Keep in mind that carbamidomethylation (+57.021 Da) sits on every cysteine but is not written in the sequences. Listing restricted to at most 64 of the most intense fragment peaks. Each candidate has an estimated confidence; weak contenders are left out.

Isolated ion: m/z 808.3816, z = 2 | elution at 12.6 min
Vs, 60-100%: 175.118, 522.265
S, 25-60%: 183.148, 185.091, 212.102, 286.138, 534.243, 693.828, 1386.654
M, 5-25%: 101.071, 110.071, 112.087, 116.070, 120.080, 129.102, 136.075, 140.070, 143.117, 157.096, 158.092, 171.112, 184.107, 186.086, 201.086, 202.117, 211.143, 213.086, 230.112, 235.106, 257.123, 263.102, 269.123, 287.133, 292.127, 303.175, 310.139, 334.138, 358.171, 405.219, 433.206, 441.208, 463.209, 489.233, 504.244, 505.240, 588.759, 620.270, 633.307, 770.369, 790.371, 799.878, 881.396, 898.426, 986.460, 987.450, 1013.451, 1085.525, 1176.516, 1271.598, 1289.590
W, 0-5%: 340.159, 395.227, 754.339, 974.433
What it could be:
1) QTPLYDQHVACGAR (almost certain)
Modifications: only the fixed ones
Chemical formula: C68H106N22O22S
Calculated mass: 1614.7573 Da
Precursor error: -5.3 ppm
Explained intensity: 57%
Backbone bonds with an ion: 11 of 13
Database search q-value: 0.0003
Order not shown by the fragments: Q1-T2, G12-A13
Peak labels: a1+ at 101.071 | imm(H) at 110.071 | imm(R-NH3) at 112.087 | imm(Y) at 136.075 | internal VA-CO at 143.117 | y1-NH3+ at 158.092 | internal VA at 171.112 | y1+ at 175.118 | internal PL-CO at 183.148 | a2+ at 202.117 | internal PL at 211.143 | b2-H2O+ at 212.102 | b2-NH3+ at 213.086 | b2+ at 230.112 | y3+ at 303.175 | b3-NH3+ at 310.139 | y8-NH3++ at 441.208 | y4+ at 463.209 | internal PLYD at 489.233 | y5+ at 534.243 | y10++ at 588.759 | y6+ at 633.307 | y12++ at 693.828 | y7+ at 770.369 | y8-NH3+ at 881.396 | y8+ at 898.426 | y9+ at 1013.451 | y10+ at 1176.516 | y11-H2O+ at 1271.598 | y11+ at 1289.590 | y12+ at 1386.654

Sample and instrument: The peptides come from proteins digested with trypsin. Acquisition: HCD on Q Exactive HF.